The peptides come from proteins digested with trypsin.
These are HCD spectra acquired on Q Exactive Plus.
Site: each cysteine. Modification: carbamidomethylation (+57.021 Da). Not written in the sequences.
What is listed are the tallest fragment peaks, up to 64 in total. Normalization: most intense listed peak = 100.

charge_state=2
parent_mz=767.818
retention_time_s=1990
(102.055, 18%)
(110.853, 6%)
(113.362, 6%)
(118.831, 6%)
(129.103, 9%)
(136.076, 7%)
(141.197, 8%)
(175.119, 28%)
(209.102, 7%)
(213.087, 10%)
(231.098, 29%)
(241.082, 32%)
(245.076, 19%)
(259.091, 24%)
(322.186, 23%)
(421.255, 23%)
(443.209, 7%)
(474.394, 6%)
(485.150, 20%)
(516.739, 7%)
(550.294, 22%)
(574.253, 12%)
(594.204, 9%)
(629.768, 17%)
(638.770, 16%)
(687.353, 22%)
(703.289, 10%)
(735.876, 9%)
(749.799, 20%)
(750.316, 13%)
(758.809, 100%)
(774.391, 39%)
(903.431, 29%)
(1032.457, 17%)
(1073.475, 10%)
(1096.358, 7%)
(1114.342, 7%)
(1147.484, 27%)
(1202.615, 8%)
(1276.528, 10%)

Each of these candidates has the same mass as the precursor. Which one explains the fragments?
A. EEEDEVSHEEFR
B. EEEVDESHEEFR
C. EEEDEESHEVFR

EEEDEESHEVFR, option C.

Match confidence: firm, 99%
Peak annotations:
175.119 y1
322.186 y2
421.255 y3
550.294 y4
687.353 y5
774.391 y6
903.431 y7
1032.457 y8
516.739 y8^2
1147.484 y9
574.253 y9^2
1276.528 y10
638.770 y10^2
703.289 y11^2
259.091 b2
443.209 y7-18^2
629.768 y10-18^2
241.082 b2-18
485.150 b4-18
1096.358 b9-18
102.055 a1
231.098 a2
758.809 prec-18^2
245.076 internal-ED